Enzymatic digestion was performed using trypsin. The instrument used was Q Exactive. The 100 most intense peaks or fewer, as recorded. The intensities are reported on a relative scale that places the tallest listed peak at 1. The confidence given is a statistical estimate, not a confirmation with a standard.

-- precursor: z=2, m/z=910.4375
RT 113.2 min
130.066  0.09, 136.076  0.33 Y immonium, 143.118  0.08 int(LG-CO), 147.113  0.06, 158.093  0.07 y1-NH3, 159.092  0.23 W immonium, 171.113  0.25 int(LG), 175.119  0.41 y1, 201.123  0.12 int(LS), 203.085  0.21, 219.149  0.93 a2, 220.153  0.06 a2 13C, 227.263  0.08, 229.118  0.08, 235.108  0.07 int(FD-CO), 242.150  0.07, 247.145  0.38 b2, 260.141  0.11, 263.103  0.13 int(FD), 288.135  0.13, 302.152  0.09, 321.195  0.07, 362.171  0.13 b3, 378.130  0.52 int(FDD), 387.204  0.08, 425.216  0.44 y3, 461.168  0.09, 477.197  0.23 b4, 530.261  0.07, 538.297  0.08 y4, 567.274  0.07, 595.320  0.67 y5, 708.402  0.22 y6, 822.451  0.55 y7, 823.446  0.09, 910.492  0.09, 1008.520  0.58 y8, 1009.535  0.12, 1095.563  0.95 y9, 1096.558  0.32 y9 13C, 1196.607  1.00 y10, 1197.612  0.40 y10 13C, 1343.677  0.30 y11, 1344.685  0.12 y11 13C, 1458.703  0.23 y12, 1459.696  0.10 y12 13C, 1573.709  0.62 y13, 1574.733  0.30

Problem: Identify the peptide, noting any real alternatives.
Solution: VFDDFTSWNLGLSYR
Certainty: 99%

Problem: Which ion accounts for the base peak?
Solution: m/z 1196.607, ion y10, the last 10 residues (TSWNLGLSYR), charge 1+.

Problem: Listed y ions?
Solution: y1, y3, y4, y5, y6, y7, y8, y9, y10, y11, y12 and y13.

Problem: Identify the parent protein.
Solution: TonB-dependent receptor (Pden_1368, A1B1S5), residues 383 to 397.

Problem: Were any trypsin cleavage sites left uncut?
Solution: None present.